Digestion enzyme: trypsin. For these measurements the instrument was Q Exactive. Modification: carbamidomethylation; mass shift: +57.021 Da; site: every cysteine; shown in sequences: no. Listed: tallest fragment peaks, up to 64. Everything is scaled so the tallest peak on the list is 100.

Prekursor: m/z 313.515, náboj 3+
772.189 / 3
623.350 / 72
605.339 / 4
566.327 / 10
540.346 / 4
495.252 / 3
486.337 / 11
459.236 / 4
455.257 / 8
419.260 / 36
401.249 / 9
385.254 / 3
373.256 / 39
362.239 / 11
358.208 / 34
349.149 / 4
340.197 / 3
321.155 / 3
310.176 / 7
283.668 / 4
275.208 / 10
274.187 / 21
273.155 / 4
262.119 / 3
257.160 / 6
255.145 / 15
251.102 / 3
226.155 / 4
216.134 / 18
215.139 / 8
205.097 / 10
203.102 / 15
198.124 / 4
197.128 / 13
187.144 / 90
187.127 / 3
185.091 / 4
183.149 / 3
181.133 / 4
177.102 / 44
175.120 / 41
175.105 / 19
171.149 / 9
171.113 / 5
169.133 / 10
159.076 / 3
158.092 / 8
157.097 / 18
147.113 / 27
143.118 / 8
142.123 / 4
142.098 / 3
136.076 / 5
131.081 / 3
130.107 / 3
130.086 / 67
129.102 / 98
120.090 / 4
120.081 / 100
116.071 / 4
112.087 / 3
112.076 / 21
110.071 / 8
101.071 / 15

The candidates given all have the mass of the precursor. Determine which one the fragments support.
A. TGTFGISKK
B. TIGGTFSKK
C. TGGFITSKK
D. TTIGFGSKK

Selected: D, TTIGFGSKK.

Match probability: 99%
Peak assignments:
120.081	immonium F
129.102	y1-H2O
130.086	y1-NH3
130.107	y1-H2O+i
147.113	y1
175.105	a2
185.091	b2-H2O
203.102	b2
255.145	internal-GSK-H2O
262.119	internal-GFG
273.155	internal-GSK
275.208	y2
283.668	y5^2
349.149	internal-GFGS
362.239	y3
401.249	y4-H2O
419.260	y4
566.327	y5
605.339	y6-H2O
623.350	y6